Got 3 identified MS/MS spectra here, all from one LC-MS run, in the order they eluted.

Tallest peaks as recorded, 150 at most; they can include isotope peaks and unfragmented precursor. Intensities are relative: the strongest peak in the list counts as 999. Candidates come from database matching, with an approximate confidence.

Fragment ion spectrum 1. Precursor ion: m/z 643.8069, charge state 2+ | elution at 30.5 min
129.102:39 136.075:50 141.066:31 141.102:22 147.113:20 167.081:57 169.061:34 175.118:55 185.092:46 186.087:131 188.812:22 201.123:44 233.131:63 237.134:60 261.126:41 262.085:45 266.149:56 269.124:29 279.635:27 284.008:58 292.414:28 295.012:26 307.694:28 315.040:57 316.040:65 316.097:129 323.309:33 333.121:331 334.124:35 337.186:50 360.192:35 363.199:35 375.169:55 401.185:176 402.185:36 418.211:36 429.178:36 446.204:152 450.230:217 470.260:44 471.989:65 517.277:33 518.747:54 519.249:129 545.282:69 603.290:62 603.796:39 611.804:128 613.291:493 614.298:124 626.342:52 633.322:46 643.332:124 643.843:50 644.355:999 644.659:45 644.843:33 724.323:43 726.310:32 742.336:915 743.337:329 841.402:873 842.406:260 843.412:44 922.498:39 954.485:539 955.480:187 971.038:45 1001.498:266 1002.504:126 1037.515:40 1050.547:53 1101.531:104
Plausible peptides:
1. ANM[Oxidation]LVEYSTSR | 99%
Modifications: oxidation on M3
Calculated mass: 1285.5973 Da
Share of listed intensity explained: 62%
Protein match: Golgi to ER traffic protein 4 homolog (GET4, Q7L5D6)
Stretches of unproven order: A1-N2, T9-S10
Peak assignments: 136.075: imm(Y); 169.061: b2-NH3; 175.118: y1; 186.087: b2; 233.131: int(M[Oxidation]L-CO); 261.126: int(M[Oxidation]L); 262.085: int(NM[Oxidation]); 269.124: b3-CH4SO; 316.097: b3-NH3; 333.121: b3; 334.124: b3 isotope; 360.192: int(M[Oxidation]LV); 363.199: y3; 375.169: int(NM[Oxidation]L); 418.211: a4; 429.178: b4-NH3; 446.204: b4; 450.230: y4; 611.804: precursor-CH4SO 2+; 613.291: y5; 614.298: y5 isotope; 724.323: y6-H2O; 742.336: y6; 743.337: y6 isotope; 841.402: y7; 842.406: y7 isotope; 843.412: y7 2nd isotope; 954.485: y8; 955.480: y8 isotope; 1101.531: y9

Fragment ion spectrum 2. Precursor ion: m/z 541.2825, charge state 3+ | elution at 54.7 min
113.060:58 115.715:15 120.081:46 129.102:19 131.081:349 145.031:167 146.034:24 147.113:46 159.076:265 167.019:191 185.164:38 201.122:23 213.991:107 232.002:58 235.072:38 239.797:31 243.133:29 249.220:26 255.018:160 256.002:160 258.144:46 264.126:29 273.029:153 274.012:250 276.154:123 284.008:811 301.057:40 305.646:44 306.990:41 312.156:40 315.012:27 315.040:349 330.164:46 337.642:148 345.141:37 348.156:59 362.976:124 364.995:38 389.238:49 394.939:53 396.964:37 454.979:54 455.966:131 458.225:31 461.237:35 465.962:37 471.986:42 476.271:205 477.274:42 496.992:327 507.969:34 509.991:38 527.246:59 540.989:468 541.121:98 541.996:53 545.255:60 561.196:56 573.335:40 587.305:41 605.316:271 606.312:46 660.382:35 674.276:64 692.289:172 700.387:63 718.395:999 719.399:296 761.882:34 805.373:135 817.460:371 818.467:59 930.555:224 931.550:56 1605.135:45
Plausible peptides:
1. SAADLSM[Oxidation]LVLESLEK | 99%
Modifications: oxidation on M7
Calculated mass: 1620.8280 Da
Share of listed intensity explained: 47%
Protein match: Golgi to ER traffic protein 4 homolog (GET4, Q7L5D6)
Stretches of unproven order: S1-A2, A3-D4
Peak assignments: 129.102: y1-H2O; 131.081: a2; 147.113: y1; 159.076: b2; 201.122: int(LS); 235.072: int(SM[Oxidation]); 243.133: int(LE); 258.144: y2-H2O; 276.154: y2; 312.156: int(LES-H2O); 330.164: int(LES); 345.141: b4; 348.156: int(LSM[Oxidation]); 389.238: y3; 458.225: b5; 476.271: y4; 477.274: y4 isotope; 527.246: b6-H2O; 545.255: b6; 587.305: y5-H2O; 605.316: y5; 674.276: b7-H2O; 692.289: b7; 700.387: y6-H2O; 718.395: y6; 719.399: y6 isotope; 805.373: b8; 817.460: y7; 818.467: y7 isotope; 930.555: y8

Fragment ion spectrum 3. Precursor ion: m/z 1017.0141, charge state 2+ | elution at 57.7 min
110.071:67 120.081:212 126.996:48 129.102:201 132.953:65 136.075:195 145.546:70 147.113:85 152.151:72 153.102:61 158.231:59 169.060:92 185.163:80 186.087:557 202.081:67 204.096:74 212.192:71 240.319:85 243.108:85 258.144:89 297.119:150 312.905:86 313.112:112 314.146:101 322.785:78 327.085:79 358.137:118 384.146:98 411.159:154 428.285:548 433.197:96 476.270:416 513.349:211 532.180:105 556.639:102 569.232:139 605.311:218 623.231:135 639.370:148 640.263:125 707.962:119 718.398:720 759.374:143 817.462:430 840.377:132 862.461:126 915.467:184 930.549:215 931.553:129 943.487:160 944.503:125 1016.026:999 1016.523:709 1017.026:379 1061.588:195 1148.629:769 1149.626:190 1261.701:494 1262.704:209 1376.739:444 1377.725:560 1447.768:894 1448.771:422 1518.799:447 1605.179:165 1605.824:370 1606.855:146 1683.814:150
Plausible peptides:
1. GQQNSAADLSMLVLESLEK | 99%
Modifications: none
Calculated mass: 2032.0147 Da
Share of listed intensity explained: 55%
Protein match: Golgi to ER traffic protein 4 homolog (GET4, Q7L5D6)
Stretches of unproven order: G1-Q2, S16-E18
Peak assignments: 129.102: y1-H2O; 147.113: y1; 169.060: b2-NH3; 186.087: b2; 202.081: int(NS); 243.108: int(QN); 258.144: y2-H2O; 297.119: b3-NH3; 314.146: b3; 411.159: b4-NH3; 476.270: y4; 569.232: b6-NH3; 605.311: y5; 640.263: b7-NH3; 718.398: y6; 817.462: y7; 915.467: y17-H2O 2+; 930.549: y8; 931.553: y8 isotope; 1061.588: y9; 1148.629: y10; 1149.626: y10 isotope; 1261.701: y11; 1262.704: y11 isotope; 1376.739: y12; 1447.768: y13; 1448.771: y13 isotope; 1518.799: y14; 1605.824: y15

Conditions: Source organism: Homo sapiens. Fragmentation mode: HCD.